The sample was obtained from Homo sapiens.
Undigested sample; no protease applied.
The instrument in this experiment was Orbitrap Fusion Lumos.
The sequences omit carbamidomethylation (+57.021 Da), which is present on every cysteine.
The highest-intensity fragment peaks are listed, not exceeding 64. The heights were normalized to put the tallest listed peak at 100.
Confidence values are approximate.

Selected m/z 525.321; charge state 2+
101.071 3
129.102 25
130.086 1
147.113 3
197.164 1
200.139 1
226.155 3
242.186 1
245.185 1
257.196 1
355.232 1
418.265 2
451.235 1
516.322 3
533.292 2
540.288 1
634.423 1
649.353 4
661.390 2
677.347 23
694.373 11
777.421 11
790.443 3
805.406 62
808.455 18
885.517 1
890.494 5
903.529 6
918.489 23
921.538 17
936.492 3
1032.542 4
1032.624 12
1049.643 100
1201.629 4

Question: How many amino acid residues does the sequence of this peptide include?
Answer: It has 9 residues.

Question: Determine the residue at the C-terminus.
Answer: K, that is, lysine.

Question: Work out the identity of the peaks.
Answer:
y(1)-H2O+ 129.102
y(7)+ 808.455
y(8)+ 921.538
b(8)+ 903.529
y(7)-H2O+ 790.443
y(1)+ 147.113
y(6)+ 661.390
y(5)+ 533.292
b(2)+ 242.186
y(1)-NH3+ 130.086
b(8)-H2O+ 885.517

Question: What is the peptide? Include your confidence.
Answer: KIFKLGSEK [98%]